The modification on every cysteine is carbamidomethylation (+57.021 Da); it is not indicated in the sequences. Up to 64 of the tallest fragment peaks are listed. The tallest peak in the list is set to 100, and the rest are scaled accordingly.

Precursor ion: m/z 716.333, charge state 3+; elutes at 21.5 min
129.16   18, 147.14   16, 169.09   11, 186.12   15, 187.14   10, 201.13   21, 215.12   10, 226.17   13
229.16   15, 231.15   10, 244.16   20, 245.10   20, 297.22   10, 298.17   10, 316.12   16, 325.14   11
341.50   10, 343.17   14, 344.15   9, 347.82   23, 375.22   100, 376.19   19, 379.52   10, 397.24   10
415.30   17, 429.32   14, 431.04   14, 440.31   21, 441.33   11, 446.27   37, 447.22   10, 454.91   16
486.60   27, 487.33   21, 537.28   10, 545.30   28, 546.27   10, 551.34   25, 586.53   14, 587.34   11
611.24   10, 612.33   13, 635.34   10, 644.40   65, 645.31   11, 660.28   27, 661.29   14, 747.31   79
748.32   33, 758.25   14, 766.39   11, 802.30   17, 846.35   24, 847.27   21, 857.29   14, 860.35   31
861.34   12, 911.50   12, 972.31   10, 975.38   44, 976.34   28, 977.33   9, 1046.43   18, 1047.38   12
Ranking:
* DKHMVM(ox)VDEADLSDVAPMK (likely, 75%)
* DKHM(ox)VMVDEADLSDVAPMK (unlikely, 25%)
The doubt is over which residue is modified.
Measured neutral mass: 2145.977 Da
Ions assigned for the first candidate: 147.14 = y1 | 244.16 = b2 | 375.22 = y3 | 376.19 = y3 13C | 429.32 = b7 2+ | 446.27 = y4 | 447.22 = y4 13C | 545.30 = y5 | 546.27 = y5 13C | 551.34 = b9 2+ | 611.24 = b5 | 635.34 = b11-H2O 2+ or y17 3+ | 644.40 = b11 2+ | 660.28 = y6 | 661.29 = y6 13C | 747.31 = y7 | 748.32 = y7 13C | 758.25 = b6 | 802.30 = b14 2+ | 857.29 = b7 | 860.35 = y8 | 861.34 = y8 13C | 972.31 = b8 | 975.38 = y9 | 976.34 = y9 13C | 1046.43 = y10 | 1047.38 = y10 13C

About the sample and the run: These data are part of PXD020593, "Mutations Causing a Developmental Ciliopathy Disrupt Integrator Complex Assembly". Organisms in this study: Drosophila melanogaster and Homo sapiens. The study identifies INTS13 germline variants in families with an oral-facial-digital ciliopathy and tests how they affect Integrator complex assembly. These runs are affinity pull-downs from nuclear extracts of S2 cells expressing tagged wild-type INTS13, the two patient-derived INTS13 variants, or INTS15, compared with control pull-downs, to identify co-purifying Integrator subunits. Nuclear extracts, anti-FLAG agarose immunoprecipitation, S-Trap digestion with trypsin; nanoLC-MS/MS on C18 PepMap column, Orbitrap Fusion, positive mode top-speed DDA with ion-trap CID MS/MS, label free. The protein sample was treated with trypsin for digestion. The spectra were recorded on Orbitrap Fusion. MS2 resolution: low (0.5 m/z tolerance).